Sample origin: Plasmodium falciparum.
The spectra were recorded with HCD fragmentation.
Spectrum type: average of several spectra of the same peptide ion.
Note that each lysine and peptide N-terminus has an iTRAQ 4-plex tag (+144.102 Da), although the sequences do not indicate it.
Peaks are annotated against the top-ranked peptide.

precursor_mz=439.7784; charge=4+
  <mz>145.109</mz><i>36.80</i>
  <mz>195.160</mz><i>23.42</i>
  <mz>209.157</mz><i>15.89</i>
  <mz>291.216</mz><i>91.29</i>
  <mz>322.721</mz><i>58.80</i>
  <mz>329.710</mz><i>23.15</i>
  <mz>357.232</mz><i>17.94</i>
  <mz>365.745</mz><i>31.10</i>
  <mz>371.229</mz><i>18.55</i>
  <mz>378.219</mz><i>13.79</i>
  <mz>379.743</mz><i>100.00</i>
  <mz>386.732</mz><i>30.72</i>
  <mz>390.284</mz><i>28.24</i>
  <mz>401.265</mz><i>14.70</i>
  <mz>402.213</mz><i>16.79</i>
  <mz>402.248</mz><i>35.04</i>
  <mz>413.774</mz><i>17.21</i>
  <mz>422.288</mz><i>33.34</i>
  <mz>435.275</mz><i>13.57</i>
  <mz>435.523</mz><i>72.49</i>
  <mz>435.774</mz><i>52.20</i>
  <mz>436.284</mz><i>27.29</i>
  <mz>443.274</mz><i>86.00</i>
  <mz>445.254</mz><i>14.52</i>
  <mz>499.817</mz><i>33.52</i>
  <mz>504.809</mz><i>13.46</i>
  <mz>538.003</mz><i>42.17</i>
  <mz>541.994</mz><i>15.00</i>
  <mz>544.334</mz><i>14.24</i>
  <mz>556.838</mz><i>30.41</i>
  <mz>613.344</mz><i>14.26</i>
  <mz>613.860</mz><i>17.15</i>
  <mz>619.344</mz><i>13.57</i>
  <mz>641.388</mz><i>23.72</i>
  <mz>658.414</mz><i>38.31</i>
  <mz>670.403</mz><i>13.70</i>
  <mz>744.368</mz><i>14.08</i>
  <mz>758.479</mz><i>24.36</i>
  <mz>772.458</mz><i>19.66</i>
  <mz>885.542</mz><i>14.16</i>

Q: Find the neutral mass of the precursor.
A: It comes to 1755.084 Da, via (m/z − 1.00728) × 4.

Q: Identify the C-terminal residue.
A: Lysine (K)

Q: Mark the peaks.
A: 291.216 = y1 +K, 658.414 = y4 +PNR, 329.710 = y4^2, 772.458 = y5 +N, 386.732 = y5^2, 885.542 = y6 +L, 443.274 = y6^2, 499.817 = y7^2 +I, 556.838 = y8^2 +N, 613.860 = y9^2 +N, 670.403 = y10^2 +L, 209.157 = b1^2 +K, 322.721 = b3^2 +LN, 758.479 = b4 +N, 379.743 = b4^2, 436.284 = b5^2 +I, 544.334 = y3-17, 641.388 = y4-17, 378.219 = y5-17^2, 371.229 = b4-17^2, 435.275 = precursor-18^4, 435.523 = precursor-17^4, 145.109 = cleaved tag, 435.774 = precursor-17^4 M+1

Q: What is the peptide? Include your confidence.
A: KLNNILNPNRK (very high)

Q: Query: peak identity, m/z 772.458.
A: m/z 772.458: y5, the last 5 residues (NPNRK), charge 1+.

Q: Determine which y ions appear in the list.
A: y1, y4, y5, y6, y7, y8, y9 and y10.

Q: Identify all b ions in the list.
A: b1, b3, b4 and b5.